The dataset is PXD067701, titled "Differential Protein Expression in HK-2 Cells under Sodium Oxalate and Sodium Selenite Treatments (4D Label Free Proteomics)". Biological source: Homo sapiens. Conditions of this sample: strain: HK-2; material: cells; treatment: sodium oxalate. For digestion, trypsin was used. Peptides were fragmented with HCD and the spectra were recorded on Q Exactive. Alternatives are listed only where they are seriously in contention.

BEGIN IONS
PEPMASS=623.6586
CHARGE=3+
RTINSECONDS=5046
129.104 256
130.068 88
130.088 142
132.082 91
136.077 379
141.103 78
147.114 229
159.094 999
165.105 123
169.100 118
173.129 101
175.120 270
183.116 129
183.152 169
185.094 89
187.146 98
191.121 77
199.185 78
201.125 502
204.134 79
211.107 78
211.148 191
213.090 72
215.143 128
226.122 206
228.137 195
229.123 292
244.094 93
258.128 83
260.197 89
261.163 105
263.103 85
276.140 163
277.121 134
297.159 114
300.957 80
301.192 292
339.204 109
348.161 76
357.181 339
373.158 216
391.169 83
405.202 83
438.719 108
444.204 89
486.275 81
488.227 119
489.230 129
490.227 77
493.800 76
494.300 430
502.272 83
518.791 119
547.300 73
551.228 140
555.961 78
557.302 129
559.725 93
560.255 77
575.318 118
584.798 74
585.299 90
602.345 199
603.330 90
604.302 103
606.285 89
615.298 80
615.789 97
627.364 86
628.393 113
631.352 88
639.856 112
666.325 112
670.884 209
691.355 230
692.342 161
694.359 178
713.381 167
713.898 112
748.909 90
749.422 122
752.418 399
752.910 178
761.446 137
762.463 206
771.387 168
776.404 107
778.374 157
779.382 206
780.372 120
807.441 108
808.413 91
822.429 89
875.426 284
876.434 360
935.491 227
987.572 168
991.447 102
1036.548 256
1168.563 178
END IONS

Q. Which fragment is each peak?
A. 129.104 is y1-H2O, 130.088 is y1-NH3, 147.114 is y1, 159.094 is imm W, 204.134 is y2, 301.192 is y3, 486.275 is y5, 518.791 is y11^2, 557.302 is y6, 575.318 is y12^2, 639.856 is y13^2, 692.342 is b13^2, 694.359 is y7, 713.381 is y14^2, 748.909 is y15^2, 807.441 is y8, 935.491 is y10, 991.447 is b9, 1036.548 is y11

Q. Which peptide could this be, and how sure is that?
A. DAWAFEITGAIHAGQPGK [confident]

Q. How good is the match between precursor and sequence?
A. Compared with the calculated m/z (623.6478), the error amounts to +17.3 ppm.

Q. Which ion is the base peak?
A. m/z 159.094 is imm W: the immonium ion of tryptophan.

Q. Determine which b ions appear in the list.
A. b9 and b13.